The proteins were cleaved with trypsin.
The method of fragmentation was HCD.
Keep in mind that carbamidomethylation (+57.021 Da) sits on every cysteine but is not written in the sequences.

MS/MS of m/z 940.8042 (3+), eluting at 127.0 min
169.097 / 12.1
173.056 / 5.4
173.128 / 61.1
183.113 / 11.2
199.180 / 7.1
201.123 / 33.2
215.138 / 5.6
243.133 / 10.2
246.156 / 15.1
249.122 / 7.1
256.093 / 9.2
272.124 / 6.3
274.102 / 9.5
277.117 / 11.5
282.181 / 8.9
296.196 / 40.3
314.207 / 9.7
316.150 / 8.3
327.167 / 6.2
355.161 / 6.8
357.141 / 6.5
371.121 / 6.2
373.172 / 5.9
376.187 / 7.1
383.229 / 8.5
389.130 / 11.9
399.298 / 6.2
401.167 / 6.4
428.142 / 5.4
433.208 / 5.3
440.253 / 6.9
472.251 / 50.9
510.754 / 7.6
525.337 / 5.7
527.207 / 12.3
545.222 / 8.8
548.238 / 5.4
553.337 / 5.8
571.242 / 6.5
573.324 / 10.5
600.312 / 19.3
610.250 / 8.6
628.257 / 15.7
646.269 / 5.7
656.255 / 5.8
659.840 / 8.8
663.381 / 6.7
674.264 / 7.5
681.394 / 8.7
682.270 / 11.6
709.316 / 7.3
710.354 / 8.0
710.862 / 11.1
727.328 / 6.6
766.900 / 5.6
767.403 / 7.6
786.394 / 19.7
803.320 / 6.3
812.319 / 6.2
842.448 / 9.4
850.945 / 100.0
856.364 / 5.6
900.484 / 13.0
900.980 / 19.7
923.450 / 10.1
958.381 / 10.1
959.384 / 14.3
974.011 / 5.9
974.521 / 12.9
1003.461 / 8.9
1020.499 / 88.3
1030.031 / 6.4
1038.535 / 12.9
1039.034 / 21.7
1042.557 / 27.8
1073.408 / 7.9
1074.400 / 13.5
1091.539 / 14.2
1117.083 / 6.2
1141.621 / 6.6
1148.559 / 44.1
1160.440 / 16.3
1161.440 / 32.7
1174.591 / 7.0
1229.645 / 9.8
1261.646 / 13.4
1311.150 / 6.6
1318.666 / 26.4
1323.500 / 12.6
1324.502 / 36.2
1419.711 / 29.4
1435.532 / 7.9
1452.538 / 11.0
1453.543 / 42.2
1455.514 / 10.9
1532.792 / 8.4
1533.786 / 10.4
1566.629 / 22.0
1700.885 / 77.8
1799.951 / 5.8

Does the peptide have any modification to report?
No, nothing to report.

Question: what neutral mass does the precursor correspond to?
First m/z − 1.00728, then × 3: 2819.391 Da.

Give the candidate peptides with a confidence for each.
TVDGTDGVEFVPALTGLGAPHWQPEAR
Confidence: 99%

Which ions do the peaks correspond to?
246.156 [y2], 472.251 [y4], 600.312 [y5], 786.394 [y6], 923.450 [y7], 1020.499 [y8], 510.754 [y8^2+], 1091.539 [y9], 1148.559 [y10], 1261.646 [y11], 1318.666 [y12], 659.840 [y12^2+], 1419.711 [y13], 710.354 [y13^2+], 1532.792 [y14], 766.900 [y14^2+], 1700.885 [y16], 850.945 [y16^2+], 1799.951 [y17], 900.484 [y17^2+], 974.011 [y18^2+], 1038.535 [y19^2+], 201.123 [b2], 316.150 [b3], 373.172 [b4], 646.269 [b7], 1003.461 [y8-17], 1030.031 [y19-17^2+], 183.113 [b2-18], 355.161 [b4-18], 571.242 [b6-18], 628.257 [b7-18], 727.328 [b8-18], 856.364 [b9-18], 173.128 [a2], 169.097 [internal-PA], 173.056 [internal-DG], 215.138 [internal-LT], 249.122 [internal-EF-28], 256.093 [internal-DGT-18], 272.124 [internal-VDG], 274.102 [internal-DGT], 277.117 [internal-EF], 282.181 [internal-PAL], 376.187 [internal-VEF], 383.229 [internal-PALT], 389.130 [internal-DGTD], 401.167 [internal-DGVE], 433.208 [internal-GVEF], 440.253 [internal-PALTG], 553.337 [internal-PALTGL], 710.862 [y13^2+ M+1], 767.403 [y14^2+ M+1], 900.980 [y17^2+ M+1], 974.521 [y18^2+ M+1], 1039.034 [y19^2+ M+1], 1533.786 [y14 M+1]